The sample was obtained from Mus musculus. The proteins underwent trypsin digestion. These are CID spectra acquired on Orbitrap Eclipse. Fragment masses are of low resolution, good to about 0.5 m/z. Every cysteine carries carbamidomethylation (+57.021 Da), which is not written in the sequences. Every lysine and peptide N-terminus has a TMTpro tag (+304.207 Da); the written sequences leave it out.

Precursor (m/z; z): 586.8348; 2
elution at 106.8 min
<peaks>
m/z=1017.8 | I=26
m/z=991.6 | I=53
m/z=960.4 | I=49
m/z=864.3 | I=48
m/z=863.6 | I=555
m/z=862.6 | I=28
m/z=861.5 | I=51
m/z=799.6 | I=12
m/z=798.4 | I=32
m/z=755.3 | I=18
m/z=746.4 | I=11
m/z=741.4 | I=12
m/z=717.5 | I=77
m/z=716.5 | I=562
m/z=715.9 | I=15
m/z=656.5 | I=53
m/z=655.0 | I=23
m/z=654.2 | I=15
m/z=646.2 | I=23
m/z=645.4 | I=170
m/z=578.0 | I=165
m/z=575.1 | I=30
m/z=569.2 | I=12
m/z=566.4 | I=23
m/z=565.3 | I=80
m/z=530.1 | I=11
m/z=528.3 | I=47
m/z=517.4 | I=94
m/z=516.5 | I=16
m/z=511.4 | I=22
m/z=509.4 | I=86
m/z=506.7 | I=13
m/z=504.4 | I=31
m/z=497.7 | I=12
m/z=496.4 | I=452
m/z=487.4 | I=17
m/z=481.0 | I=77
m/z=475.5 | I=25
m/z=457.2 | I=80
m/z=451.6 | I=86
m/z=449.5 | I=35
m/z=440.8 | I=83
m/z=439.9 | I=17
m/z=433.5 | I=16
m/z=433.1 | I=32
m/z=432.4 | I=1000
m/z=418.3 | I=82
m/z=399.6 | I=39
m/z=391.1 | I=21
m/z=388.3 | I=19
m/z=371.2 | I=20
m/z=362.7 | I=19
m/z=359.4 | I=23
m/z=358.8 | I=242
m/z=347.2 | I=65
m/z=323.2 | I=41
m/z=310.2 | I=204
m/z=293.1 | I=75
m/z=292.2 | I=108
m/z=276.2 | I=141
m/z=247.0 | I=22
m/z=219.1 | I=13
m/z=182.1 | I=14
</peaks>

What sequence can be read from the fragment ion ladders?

Neutral precursor mass: 1171.655 Da, from m/z 586.8348 at charge 2+.

The y ions, taken from the C-terminus, build up from water plus a proton (19.018):
y1 182.1: +163.1 = Y
y2 310.2: +128.1 = Q
y3 457.2: +147.0 = F
y4 528.3: +71.1 = A
What remains between the final y ion and the whole peptide (MH+)? 644.4 = a gap, left open

b series, read from the N-terminus, beginning at a proton (1.007):
b1 418.3: +417.3 = L/I with the terminal +304.21
b2 517.4: +99.1 = V
b3 645.4: +128.0 = Q
b4 716.5: +71.1 = A
b5 863.6: +147.1 = F
b6 991.6: +128.0 = Q
Subtract the last b ion from the whole peptide (MH+, less water): 163.1 = Y

Spectrum assigned to LVQAFQY (calc. 1171.656 Da). The steps do not tell L from I, so the letters chosen there are not shown by the ladders.

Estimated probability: 0.99
Interpreted peaks: 182.1 y1; 310.2 y2; 457.2 y3; 528.3 y4; 418.3 b1; 517.4 b2; 645.4 b3; 716.5 b4; 863.6 b5; 991.6 b6; 292.2 y2-H2O; 578.0 precursor-H2O^2; 646.2 b3 13C; 717.5 b4 13C